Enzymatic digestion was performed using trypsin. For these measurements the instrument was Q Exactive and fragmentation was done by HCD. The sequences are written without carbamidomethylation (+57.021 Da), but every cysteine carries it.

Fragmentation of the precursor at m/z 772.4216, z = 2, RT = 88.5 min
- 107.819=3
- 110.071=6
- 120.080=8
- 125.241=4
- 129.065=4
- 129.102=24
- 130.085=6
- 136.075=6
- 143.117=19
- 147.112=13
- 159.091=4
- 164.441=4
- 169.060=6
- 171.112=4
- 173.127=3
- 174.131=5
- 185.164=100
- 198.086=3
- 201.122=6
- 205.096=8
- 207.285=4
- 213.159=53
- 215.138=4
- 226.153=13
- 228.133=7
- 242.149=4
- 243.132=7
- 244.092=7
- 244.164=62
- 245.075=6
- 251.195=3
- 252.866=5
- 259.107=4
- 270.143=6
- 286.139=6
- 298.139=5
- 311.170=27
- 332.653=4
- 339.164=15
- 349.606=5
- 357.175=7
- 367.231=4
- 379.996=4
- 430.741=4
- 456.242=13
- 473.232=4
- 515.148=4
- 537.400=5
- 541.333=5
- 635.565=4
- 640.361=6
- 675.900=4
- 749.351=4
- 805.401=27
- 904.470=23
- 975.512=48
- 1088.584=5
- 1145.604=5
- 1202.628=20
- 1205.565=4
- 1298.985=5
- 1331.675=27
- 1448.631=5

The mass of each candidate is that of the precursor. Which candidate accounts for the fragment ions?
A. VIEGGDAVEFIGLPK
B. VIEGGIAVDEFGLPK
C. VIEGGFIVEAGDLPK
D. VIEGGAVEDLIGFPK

Best fit: B
Matched ions (b and y): 8 for A, 12 for B, 8 for C and 8 for D.

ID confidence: very high
Peak identities:
immonium F: 120.080
y1-18: 129.102
y1-17: 130.085
internal GI-28: 143.117
y1: 147.112
internal GI: 171.112
a2: 185.164
internal FG: 205.096
b2: 213.159
internal IE-28: 215.138
y2-18: 226.153
internal GGI: 228.133
internal GIA: 242.149
internal IE: 243.132
internal EGG: 244.092
y2: 244.164
internal DE: 245.075
internal AVD: 286.139
internal IEGG: 357.175
b5: 456.242
b7: 640.361
y7: 805.401
y8: 904.470
y9: 975.512
y10: 1088.584
y11: 1145.604
y12: 1202.628
y13: 1331.675